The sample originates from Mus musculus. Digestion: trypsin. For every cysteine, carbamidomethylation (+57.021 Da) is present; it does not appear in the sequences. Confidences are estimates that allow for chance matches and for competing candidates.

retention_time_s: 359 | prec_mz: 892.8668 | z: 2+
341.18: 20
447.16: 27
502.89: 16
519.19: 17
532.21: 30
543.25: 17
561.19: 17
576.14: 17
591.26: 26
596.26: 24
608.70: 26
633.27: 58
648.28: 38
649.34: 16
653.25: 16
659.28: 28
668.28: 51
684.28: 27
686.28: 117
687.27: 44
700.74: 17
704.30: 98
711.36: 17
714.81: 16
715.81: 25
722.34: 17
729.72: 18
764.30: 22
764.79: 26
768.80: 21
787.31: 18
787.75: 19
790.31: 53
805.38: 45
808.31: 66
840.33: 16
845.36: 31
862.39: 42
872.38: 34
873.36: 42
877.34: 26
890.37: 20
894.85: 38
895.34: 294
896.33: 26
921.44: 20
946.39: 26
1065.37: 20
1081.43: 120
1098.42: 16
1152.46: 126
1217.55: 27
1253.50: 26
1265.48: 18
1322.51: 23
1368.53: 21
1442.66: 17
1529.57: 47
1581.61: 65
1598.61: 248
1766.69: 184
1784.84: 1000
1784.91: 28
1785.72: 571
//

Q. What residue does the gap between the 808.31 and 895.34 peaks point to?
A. Difference 87.03, in line with serine (S) (residue mass 87.03).

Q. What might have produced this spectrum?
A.
#1 SVACNTAWSCGQQCR | almost certain

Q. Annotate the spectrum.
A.
447.16	internal-ACNT
532.21	b5
591.26	y4
633.27	b6
648.28	y5
684.28	y11 2+
686.28	b7-H2O
687.27	b7-NH3
704.30	b7
764.30	y12 2+
808.31	y6
840.33	y14-H2O 2+
872.38	b8-H2O
873.36	b8-NH3
877.34	y7-H2O
890.37	b8
895.34	y7
1081.43	y8
1152.46	y9
1253.50	y10
1322.51	b12
1581.61	y13-NH3
1598.61	y13

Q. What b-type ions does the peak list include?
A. b5, b6, b7, b8 and b12.